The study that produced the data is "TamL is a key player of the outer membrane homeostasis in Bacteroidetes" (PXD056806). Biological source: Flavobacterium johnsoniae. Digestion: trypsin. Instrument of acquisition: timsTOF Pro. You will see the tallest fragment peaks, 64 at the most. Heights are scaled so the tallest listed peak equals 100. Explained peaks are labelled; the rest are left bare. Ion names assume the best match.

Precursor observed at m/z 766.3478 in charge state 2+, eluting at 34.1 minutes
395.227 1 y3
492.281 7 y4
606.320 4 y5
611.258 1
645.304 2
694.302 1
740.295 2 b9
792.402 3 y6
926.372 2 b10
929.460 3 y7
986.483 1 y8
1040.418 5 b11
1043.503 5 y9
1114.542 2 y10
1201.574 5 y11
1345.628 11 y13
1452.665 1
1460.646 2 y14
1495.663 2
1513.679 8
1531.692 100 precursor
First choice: ADGSSAGGHWNPTFK (prob. 99%)
Neutral mass: 1530.681 Da
Termini: one end was not made by the enzyme